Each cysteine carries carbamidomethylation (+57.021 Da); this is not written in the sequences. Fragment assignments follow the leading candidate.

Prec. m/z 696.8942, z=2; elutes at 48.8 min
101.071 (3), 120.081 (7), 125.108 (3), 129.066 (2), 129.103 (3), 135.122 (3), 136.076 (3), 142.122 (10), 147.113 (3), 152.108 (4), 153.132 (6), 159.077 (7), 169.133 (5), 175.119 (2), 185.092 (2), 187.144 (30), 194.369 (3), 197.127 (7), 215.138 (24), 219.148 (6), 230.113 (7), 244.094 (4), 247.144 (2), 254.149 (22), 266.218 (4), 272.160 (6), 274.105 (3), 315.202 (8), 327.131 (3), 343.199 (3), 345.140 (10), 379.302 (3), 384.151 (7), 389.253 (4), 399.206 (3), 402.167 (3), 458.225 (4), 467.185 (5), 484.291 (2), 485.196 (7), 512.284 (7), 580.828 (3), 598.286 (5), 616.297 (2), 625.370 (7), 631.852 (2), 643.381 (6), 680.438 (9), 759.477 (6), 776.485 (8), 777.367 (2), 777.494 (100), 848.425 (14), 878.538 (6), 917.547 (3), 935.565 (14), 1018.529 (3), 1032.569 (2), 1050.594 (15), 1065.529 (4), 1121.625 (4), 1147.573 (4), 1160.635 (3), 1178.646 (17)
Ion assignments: 153.132 y1 +K[Label:13C(6)]; 266.218 y2 +L; 379.302 y3 +L; 680.438 y6 +PGF; 777.494 y7 +P; 389.253 y7++; 878.538 y8 +T; 935.565 y9 +G; 1050.594 y10 +D; 1121.625 y11 +A; 1178.646 y12 +G; 215.138 b2 +LT; 272.160 b3 +G; 343.199 b4 +A; 458.225 b5 +D; 616.297 b7 +GT; 135.122 y1-H2O; 917.547 y9-H2O; 1032.569 y10-H2O; 1160.635 y12-H2O; 580.828 y12-H2O++; 197.127 b2-H2O; 254.149 b3-H2O; 598.286 b7-H2O; 187.144 a2; 315.202 a4; 101.071 int GA-CO; 129.066 int GA; 159.077 int TG; 230.113 int TGA; 244.094 int GAD; 274.105 int DGT; 345.140 int TGAD; 512.284 int PPGFL; 625.370 int PPGFLL; 120.081 immonium F
Proposed peptide: LTGADGTPPGFLLK[Label:13C(6)]
Assignment confidence: 0.99
Modified residues: a heavy SILAC label on K14
Calculated mass: 1391.7756 Da
Precursor mass error: -1.3 ppm
Intensity explained: 75%
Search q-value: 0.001
Protein's organism: Mus musculus
Measured neutral mass: 1391.774 Da
Order taken from the database: L1-T2, P9-F11

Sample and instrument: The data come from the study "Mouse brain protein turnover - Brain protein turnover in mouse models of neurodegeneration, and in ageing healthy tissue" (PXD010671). Source organism: Mus musculus. The sample: medium: heavy lysine (13C6-lysine) diet. Cleavage enzyme: trypsin. How were the spectra acquired? On Q Exactive, using HCD.